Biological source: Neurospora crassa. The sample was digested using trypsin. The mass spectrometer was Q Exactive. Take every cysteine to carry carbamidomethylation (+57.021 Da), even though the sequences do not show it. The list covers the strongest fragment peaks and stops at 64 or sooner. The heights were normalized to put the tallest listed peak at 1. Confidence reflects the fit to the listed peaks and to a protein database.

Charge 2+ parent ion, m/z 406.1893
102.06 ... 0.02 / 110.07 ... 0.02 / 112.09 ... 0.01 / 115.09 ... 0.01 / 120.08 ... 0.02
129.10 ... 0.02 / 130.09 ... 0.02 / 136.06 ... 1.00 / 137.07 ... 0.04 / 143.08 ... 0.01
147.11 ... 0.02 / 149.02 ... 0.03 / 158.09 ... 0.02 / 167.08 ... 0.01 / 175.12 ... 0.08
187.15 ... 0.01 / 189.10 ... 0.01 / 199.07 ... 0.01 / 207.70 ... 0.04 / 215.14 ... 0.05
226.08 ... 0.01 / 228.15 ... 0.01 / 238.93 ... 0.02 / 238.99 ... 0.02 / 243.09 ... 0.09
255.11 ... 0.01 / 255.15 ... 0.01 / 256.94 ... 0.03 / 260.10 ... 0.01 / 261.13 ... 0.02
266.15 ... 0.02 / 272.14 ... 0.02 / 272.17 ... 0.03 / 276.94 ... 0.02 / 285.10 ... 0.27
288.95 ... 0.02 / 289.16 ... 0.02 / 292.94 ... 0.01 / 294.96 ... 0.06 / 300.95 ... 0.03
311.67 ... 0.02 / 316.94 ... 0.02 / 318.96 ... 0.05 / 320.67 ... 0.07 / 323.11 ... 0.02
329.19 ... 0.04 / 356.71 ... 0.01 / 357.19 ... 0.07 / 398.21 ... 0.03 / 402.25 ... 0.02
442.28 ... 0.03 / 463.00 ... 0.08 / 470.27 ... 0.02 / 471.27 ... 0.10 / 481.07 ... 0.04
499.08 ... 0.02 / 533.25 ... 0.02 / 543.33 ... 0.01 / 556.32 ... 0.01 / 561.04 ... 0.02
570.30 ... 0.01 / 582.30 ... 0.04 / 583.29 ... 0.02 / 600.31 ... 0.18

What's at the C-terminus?
Residue: arginine (R).

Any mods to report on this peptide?
Yes, modified as follows: phosphorylation on S3.

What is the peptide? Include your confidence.
LES[+79.9663]LGGR [secure, 99%]

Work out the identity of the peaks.
102.06 [E immonium] | 112.09 [R-NH3 immonium] | 158.09 [y(1)-NH3] | 175.12 [y(1)] | 215.14 [a(2)] | 272.14 [y(3)-NH3] | 289.16 [y(3)] | 402.25 [y(4)] | 471.27 [y(5)-H3PO4] | 600.31 [y(6)-H3PO4]

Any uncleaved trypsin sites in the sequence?
No site was missed.

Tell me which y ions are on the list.
y1, y3 and y4.

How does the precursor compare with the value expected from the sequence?
Theoretical m/z = 406.1891, thus error = +0.4 ppm.